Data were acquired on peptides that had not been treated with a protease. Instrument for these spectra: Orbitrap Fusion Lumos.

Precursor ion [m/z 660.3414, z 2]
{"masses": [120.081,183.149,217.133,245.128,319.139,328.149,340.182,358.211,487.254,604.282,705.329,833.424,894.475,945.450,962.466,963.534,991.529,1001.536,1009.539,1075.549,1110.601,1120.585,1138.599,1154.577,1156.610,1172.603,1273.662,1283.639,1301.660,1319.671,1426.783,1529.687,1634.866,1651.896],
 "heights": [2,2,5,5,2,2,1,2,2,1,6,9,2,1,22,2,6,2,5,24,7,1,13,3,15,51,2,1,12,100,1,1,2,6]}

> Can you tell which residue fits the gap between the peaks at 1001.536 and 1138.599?
The two peaks differ by 137.063; this matches histidine (H), residue mass 137.059.

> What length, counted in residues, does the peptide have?
10 residues.

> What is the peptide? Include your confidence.
FPIEKTREHY, very strong

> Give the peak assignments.
imm(F) = 120.081, a2 = 217.133, b2 = 245.128, y2 = 319.139, b3 = 358.211, b4 = 487.254, y4 = 604.282, y5 = 705.329, y6 = 833.424, y7 = 962.466, b8 = 1001.536, y8 = 1075.549, a9 = 1110.601, b9-H2O = 1120.585, b9 = 1138.599, y9 = 1172.603, parent = 1319.671

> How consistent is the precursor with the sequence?
The m/z should be 660.3408 in theory, so the error is +1.0 ppm.

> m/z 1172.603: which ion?
Ion y9 is the peak at m/z 1172.603: the last 9 residues (PIEKTREHY), charge 1+.

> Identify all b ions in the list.
b2, b3, b4, b8 and b9.